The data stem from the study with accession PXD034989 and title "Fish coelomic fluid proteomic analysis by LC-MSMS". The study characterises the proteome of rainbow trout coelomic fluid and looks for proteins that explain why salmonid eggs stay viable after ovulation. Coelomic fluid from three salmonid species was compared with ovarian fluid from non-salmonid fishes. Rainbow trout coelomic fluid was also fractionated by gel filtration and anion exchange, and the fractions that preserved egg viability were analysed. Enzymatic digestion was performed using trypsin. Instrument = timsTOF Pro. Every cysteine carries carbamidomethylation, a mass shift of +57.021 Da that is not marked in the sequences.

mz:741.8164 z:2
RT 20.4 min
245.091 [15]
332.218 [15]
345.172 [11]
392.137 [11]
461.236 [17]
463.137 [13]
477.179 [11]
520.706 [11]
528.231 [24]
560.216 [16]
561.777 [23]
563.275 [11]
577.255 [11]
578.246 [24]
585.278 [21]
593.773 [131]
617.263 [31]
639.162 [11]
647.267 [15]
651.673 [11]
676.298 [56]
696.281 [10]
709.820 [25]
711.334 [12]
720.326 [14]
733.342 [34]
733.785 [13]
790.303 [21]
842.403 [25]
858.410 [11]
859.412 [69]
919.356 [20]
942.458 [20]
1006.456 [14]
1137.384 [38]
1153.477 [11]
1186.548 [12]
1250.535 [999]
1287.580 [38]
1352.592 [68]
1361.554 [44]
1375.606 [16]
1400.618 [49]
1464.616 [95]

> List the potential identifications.
  MTPM(+15.99)M(+15.99)PDSVEANK: high, 99%

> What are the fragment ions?
ion	m/z
y4	461.236
b4	477.179
internal PDSVE	528.231
b5-CH4SO	560.216
y10++	577.255
y11-NH3++	617.263
y12++	676.298
prec-CH4SO++	709.820
y8-NH3	842.403
y8	859.412
y9	1006.456
y10	1153.477
y11	1250.535
y12-CH4SO	1287.580

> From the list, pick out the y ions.
y4, y8, y9, y10, y11 and y12.

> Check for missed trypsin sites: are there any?
Zero.

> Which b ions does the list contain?
b4.